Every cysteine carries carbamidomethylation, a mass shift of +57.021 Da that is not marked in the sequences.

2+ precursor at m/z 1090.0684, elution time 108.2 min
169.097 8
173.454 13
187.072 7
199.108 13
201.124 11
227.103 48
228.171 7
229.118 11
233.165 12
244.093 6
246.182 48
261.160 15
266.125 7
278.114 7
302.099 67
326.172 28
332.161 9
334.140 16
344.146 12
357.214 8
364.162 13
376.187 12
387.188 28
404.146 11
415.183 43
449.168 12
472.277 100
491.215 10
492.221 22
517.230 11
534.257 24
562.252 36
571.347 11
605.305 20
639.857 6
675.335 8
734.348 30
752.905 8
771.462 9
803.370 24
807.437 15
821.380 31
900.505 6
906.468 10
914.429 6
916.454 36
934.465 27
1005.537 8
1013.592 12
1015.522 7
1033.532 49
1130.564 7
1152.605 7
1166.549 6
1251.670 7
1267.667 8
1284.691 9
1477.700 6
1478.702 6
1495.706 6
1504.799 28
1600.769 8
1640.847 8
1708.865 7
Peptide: ADDLFIPEHQLESIVPEVK (50%); alternatively ADDLFLPEHQLESIVPEVK (50%)
These differ only by I and L, which have the same mass.
Precursor neutral mass: 2178.122 Da
Assigned peaks under the best match: 187.07 b2; 228.17 y2-H2O; 246.18 y2; 302.10 b3; 326.17 internal VPE; 344.15 internal DDL; 357.21 y3-H2O; 364.16 internal PEH; 376.19 internal DLF; 387.19 a4; 415.18 b4; 472.28 y4; 491.22 internal DDLF; 492.22 internal PEHQ; 534.26 a5; 562.25 b5; 571.35 y5; 605.31 internal PEHQL; 639.86 y11++; 675.34 b6; 734.35 internal PEHQLE; 752.91 y13++; 771.46 y7; 900.51 y8; 1013.59 y9; 1166.55 b10; 1477.70 b13-H2O; 1478.70 b13-H2O 13C; 1495.71 b13; 1504.80 y13

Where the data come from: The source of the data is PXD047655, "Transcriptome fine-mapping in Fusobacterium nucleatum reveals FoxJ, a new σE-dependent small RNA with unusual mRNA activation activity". Sample organism: Fusobacterium nucleatum subsp. nucleatum ATCC 23726. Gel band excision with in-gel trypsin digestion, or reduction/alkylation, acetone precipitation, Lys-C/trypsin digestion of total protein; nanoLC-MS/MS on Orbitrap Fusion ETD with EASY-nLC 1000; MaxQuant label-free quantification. Sample details: strain: ATCC 23726; material: cells; genome: NZ_CP028109.1. Cleaved with trypsin. Measured on Orbitrap Fusion (HCD).